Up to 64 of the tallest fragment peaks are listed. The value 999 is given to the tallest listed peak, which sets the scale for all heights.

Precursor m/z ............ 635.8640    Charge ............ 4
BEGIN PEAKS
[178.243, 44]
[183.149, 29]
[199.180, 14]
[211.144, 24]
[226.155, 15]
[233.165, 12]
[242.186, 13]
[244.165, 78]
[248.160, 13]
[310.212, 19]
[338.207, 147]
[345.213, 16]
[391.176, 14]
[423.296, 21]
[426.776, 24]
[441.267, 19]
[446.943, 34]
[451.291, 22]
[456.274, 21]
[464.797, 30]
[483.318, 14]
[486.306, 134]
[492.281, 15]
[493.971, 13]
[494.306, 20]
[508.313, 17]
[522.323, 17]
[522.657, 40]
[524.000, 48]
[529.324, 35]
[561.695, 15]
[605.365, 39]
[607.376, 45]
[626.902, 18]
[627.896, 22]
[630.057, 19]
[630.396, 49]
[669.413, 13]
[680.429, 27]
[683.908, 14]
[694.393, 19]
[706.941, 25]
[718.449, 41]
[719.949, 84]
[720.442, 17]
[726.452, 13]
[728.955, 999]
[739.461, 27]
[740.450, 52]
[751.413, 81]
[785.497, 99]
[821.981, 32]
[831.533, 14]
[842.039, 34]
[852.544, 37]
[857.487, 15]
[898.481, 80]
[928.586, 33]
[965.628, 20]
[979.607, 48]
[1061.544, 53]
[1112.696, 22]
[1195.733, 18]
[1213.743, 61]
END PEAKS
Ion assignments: 248.160 [y2 +TK], 508.313 [y4 +FL], 694.393 [y5 +W], 751.413 [y6 +G], 898.481 [y7 +F], 1061.544 [y8 +Y], 242.186 [b2 +KL], 683.908 [b12^2+], 456.274 [b12^3+], 740.450 [b13^2+ +L], 493.971 [b13^3+], 821.981 [b14^2+ +Y], 494.306 [b13^3+ M+1]
Call: KLKPGLEKDFLPLYFGWFLTK (confidence 0.90)
Modifications: none; Precursor error: +1.0 ppm; Intensity explained: 14%; Neutral mass: 2539.427 Da; Order not fixed by the main ion series: K1-L2, K3-P12, F18-L19, T20-K21

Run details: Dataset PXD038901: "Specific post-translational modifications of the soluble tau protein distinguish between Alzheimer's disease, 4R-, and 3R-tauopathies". This one is from Homo sapiens. Experimental condition: material: post mortem brain cortex. The peptides result from digestion with trypsin. Mass spectrometer: Orbitrap Fusion Lumos. Fragmentation method: HCD.